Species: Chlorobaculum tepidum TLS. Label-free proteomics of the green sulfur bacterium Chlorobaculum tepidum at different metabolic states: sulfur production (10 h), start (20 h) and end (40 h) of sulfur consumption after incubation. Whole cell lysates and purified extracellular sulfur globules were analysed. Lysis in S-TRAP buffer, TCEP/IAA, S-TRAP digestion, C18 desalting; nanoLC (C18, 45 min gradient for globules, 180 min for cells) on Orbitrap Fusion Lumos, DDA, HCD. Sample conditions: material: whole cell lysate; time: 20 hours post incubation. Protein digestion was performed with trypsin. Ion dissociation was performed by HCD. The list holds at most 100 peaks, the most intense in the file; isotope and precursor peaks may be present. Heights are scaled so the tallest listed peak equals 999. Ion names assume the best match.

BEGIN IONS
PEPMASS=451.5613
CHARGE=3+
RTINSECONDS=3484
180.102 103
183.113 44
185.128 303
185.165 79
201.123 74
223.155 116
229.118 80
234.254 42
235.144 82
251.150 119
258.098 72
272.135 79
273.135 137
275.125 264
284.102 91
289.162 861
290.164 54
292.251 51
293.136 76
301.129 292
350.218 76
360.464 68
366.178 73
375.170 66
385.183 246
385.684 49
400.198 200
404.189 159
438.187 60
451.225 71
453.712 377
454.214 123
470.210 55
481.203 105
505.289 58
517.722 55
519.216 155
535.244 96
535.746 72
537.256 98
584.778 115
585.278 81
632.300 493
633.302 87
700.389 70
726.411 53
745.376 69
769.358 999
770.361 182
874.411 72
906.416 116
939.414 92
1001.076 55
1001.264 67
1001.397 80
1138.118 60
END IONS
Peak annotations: 289.162 y2; 404.189 y3; 519.216 y4; 632.300 y5; 769.358 y6; 385.183 y6^2+; 906.416 y7; 453.712 y7^2+; 535.244 y8^2+; 584.778 y9^2+; 185.128 b2; 272.135 y2-17; 201.123 internal ID-28; 223.155 internal HI-28; 229.118 internal ID; 251.150 internal HI; 273.135 internal YH-28; 275.125 internal HH; 301.129 internal YH; 366.178 internal HID; 400.198 internal VYH; 438.187 internal YHH; 481.203 internal HIDD; 537.256 internal VYHH; 290.164 y2 iso1; 385.684 y6^2+ iso1; 454.214 y7^2+ iso1; 535.746 y8^2+ iso1; 585.278 y9^2+ iso1; 633.302 y5 iso1; 770.361 y6 iso1
Best hit: ALVYHHIDDNR
Confidence in the match: 0.99
Molecular formula: C59H89N19O18
Theoretical neutral mass: 1351.6633 Da
Precursor mass error: -0.9 ppm
Share of listed intensity explained: 79%
Organism: Chlorobaculum tepidum
Measured neutral mass: 1351.662 Da